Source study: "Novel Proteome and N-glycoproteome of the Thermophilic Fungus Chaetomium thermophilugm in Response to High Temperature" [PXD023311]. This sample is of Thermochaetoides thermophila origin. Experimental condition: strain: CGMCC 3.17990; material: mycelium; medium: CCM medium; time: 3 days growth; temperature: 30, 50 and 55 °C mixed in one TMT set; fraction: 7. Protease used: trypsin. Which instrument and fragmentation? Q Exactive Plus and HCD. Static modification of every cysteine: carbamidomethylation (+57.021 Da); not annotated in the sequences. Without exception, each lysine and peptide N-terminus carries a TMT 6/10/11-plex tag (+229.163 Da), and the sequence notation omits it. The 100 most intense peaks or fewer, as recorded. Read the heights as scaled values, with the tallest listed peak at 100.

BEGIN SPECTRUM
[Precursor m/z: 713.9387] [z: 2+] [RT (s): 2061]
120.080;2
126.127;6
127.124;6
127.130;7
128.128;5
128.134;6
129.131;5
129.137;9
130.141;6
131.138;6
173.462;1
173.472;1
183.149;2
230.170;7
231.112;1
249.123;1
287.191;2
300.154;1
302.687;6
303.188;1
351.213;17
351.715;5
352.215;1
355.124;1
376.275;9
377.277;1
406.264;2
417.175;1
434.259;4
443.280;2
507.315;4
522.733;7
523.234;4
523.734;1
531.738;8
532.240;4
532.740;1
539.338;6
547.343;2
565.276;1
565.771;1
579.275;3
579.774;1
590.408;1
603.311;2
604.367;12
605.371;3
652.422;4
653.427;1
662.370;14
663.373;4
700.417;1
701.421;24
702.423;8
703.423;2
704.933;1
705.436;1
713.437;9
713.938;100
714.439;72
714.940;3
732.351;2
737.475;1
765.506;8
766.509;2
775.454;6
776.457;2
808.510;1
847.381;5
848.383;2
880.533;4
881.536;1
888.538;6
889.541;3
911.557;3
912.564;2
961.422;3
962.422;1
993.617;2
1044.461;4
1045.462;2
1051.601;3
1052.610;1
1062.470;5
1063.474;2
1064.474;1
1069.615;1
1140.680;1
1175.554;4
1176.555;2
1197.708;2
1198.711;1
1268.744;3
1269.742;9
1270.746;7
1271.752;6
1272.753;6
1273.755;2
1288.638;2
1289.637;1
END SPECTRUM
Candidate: GFLDLLYK
Confidence: 0.99
Lower-ranked matches: none in contention
Theoretical neutral mass: 1425.8637 Da
Precursor error: -0.6 ppm
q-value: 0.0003
Protein: sphinganine-1-phosphate aldolase (CTHT_0007890, G0RZW7)
Protein positions: 564-571
Neutral mass: 1425.863 Da
Peak labels: y1 (376.275), y2 (539.338), y3 (652.422), y4 (765.506), y5 (880.533), y6 (993.617), y7 (1140.680), b1 (287.191), b2 (434.259), b3 (547.343), b4 (662.370), b5 (775.454), b6 (888.538), b7 (1051.601), a2 (406.264), precursor-H2O^2+ (704.933), precursor^2+ (713.938), immonium F (120.080), cleaved tag (230.170), reporter (126.127), reporter (127.124), reporter (127.130), reporter (128.128), reporter (128.134), reporter (129.131), reporter (129.137), reporter (130.141), reporter (131.138), y1 iso1 (377.277), y3 iso1 (653.427), b4 iso1 (663.373), precursor-H2O^2+ iso1 (705.436), precursor^2+ iso1 (714.439), precursor^2+ iso2 (714.940), y4 iso1 (766.509), b5 iso1 (776.457), y5 iso1 (881.536), b6 iso1 (889.541), b7 iso1 (1052.610)